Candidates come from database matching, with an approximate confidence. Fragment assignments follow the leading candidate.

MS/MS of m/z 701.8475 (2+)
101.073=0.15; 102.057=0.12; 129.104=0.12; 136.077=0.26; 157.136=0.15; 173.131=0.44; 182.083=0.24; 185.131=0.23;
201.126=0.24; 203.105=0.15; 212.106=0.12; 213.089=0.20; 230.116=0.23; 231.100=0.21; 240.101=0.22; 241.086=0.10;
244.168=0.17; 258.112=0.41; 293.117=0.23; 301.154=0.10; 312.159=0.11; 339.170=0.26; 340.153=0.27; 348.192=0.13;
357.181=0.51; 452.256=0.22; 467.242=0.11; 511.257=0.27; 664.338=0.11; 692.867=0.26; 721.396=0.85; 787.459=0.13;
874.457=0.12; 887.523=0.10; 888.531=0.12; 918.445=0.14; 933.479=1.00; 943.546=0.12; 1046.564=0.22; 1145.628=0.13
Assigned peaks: 182.083: y1, 201.126: b2, 664.338: b6, 293.117: y2-18, 173.131: a2, 102.057: imm(E), 136.077: imm(Y)
Match: SLYKDGLVDTEY, 90%
Modifications: none | Theoretical neutral mass: 1401.6664 Da | Precursor mass error: +10.0 ppm | Bonds covered: 3 of 11 | Neutral mass: 1401.680 Da | Order taken from the database: S1-L2, Y3-G6, L7-E11

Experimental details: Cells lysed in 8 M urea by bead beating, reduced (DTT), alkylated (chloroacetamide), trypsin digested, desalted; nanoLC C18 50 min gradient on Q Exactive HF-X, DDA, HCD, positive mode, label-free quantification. Digestion: trypsin. The measurements used Q Exactive HF-X as the mass spectrometer and HCD for fragmentation.